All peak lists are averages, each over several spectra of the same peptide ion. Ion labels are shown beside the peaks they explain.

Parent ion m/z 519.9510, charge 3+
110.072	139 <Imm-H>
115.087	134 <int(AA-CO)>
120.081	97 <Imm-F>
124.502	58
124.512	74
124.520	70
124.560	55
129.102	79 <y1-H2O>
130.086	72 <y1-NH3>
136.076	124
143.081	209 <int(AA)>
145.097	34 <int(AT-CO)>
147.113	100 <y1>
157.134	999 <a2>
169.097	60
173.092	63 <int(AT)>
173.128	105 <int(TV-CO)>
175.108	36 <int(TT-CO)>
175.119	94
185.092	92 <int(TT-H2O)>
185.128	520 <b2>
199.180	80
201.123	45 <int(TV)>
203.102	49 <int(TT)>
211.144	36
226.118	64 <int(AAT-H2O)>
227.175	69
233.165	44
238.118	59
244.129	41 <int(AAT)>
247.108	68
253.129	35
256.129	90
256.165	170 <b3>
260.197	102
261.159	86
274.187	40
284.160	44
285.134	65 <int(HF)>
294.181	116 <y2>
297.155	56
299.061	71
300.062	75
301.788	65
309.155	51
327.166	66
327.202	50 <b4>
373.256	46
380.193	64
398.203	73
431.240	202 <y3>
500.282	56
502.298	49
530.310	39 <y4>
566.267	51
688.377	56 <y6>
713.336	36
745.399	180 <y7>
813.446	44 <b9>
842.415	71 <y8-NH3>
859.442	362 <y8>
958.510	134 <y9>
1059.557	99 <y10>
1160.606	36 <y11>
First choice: ALAAATTVNGGTVHFK, 0.99
Modified residues: none; Protein match: Type-1 fimbrial protein, A chain (fimA, P04128); Location: 21-36; Residues the ladder does not order: A1-L2, G11-T12

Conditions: The sample under study is from Escherichia coli. The fragmentation method was HCD.